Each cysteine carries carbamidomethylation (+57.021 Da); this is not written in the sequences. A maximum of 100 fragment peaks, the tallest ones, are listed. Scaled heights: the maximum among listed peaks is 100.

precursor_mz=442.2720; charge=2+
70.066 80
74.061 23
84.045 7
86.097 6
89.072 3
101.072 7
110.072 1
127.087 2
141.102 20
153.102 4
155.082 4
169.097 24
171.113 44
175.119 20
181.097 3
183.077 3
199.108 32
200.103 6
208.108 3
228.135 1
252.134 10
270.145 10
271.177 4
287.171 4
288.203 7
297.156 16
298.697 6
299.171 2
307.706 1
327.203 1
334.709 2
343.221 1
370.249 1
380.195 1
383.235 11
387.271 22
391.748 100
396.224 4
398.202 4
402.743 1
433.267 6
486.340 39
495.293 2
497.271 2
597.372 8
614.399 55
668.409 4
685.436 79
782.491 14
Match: TPAQVVIR, probability 0.99
Elemental formula: C39H70N12O11
Cleavages seen: 7 of 7
Protein match: 2,5-didehydrogluconate reductase DkgA (dkgA, A0A6L9JIA6)
Taxon: Photorhabdus laumondii
Precursor neutral mass: 882.529 Da
Marked peaks:
70.066 → immonium P
74.061 → a1
84.045 → immonium Q-NH3
86.097 → immonium L/I
101.072 → immonium Q
141.102 → int(PA-CO)
169.097 → int(PA)
171.113 → a2
175.119 → y1
181.097 → b2-H2O
199.108 → b2
200.103 → int(AQ)
228.135 → int(QV)
252.134 → b3-H2O
270.145 → b3
271.177 → y2-NH3
288.203 → y2
297.156 → int(PAQ)
299.171 → int(AQV)
307.706 → y5++
327.203 → int(QVV)
334.709 → y6-NH3++
343.221 → y6++
370.249 → y3-NH3
380.195 → b4-H2O
383.235 → y7-NH3++
387.271 → y3
391.748 → y7++
396.224 → int(PAQV)
398.202 → b4
433.267 → prec-H2O++
486.340 → y4
495.293 → int(PAQVV)
497.271 → b5
597.372 → y5-NH3
614.399 → y5
668.409 → y6-NH3
685.436 → y6
782.491 → y7

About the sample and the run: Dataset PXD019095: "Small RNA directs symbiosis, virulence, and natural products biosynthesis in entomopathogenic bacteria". The sample was taken from Photorhabdus laumondii. Cell pellets lysed in deoxycholate buffer, reduced with TCEP, alkylated with chloroacetamide, trypsin digested, desalted on C18 spin columns; nanoLC C18 30 min gradient on Q Exactive Plus, label-free quantification. For digestion, trypsin was used.